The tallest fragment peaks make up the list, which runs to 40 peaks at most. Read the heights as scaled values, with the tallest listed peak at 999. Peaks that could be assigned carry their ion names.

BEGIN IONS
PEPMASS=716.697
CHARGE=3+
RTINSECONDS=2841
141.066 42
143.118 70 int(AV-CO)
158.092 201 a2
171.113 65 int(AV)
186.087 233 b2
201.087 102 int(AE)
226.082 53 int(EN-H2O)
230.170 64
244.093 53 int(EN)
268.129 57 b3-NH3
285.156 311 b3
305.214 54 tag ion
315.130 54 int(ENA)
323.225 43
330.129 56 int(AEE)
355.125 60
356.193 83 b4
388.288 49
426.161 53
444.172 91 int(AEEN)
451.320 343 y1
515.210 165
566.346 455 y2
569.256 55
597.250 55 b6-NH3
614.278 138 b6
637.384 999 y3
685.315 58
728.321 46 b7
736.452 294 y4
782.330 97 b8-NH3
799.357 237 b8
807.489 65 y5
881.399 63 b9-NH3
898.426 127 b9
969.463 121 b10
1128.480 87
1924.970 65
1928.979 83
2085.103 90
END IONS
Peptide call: NAVAEENAVAEENAVADK(tmtpro), probability 0.99
Cleavages seen: 13 of 17
Source protein: Outer kinetochore KNL1 complex subunit ZWINT (Zwint, Q8VIL3)
Precursor neutral mass: 2147.069 Da
Stretches of unproven order: N1-A2, E11-N13

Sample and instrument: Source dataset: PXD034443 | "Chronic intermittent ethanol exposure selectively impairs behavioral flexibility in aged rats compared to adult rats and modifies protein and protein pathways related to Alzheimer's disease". Sample origin: Rattus norvegicus. Proteins were digested with trypsin. MS/MS acquired on Q Exactive HF.